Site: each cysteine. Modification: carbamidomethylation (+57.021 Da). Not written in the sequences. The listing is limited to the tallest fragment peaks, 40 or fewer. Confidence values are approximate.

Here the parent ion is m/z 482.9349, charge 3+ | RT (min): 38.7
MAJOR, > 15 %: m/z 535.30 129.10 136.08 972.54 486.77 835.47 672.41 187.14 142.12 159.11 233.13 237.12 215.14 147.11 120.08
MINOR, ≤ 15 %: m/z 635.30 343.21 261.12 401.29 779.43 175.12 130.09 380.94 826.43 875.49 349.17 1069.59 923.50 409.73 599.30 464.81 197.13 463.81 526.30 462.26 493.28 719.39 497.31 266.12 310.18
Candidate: ITYPPGVKEISDK [99%]
Molecular formula: C66H107N15O21 | Precursor error: +4.3 ppm | Intensity explained: 62% | Backbone bonds with an ion: 9 of 12 | From protein: Sister chromatid cohesion protein PDS5 homolog B (PDS5B, Q9NTI5) | Organism: Homo sapiens
Explained peaks: 535.30 -> y10++ | 129.10 -> y1-H2O | 136.08 -> immonium Y | 972.54 -> y9 | 486.77 -> y9++ | 187.14 -> a2 | 233.13 -> YP-CO internal | 215.14 -> b2 | 147.11 -> y1 | 261.12 -> YP internal | 130.09 -> y1-NH3 | 875.49 -> y8 | 349.17 -> y3 | 1069.59 -> y10 | 409.73 -> y7++ | 197.13 -> b2-H2O | 526.30 -> y10-H2O++ | 462.26 -> y4 | 493.28 -> b9++ | 719.39 -> y6

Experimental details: Sample organism: Homo sapiens. Protein cleavage by trypsin. MS/MS fragmentation: HCD.